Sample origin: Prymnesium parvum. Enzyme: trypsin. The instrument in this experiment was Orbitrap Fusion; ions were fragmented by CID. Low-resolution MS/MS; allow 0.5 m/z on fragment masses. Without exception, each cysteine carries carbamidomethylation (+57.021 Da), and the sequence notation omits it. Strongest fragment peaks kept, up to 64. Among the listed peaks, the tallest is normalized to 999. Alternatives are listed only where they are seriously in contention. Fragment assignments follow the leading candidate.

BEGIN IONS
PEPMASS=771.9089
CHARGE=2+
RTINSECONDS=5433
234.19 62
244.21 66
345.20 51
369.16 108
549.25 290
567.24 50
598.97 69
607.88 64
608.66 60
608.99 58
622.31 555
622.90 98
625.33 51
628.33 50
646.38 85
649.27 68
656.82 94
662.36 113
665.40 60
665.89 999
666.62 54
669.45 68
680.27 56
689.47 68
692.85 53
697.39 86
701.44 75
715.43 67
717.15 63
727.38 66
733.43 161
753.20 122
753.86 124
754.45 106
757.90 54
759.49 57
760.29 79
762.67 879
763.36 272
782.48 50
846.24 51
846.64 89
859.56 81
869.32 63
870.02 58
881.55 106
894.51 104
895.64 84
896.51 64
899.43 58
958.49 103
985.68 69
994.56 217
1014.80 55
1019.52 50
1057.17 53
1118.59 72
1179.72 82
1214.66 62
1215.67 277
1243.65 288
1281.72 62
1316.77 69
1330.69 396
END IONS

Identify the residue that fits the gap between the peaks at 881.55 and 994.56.
They sit 113.01 apart, and that matches leucine or isoleucine (L/I) (residue mass 113.08).

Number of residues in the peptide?
The peptide has 15 residues.

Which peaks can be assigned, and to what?
244.21 → y2-H2O+
549.25 → y5+
622.31 → y12++
656.82 → y13-H2O++
662.36 → y6+
665.89 → y13++
669.45 → a7+
680.27 → b7-NH3+
697.39 → b7+
733.43 → y7+
762.67 → prec-H2O++
782.48 → a8+
846.64 → y8+
881.55 → b9+
899.43 → y9-H2O+
994.56 → b10+
1243.65 → y12+
1281.72 → b13+
1330.69 → y13+

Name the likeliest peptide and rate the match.
* LVSPNDALAIGMVDK, probability 99%

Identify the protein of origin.
Enoyl-CoA delta isomerase 1, mitochondrial (AB1Y20_008013, A0AB34IVJ4), residues 191 to 205.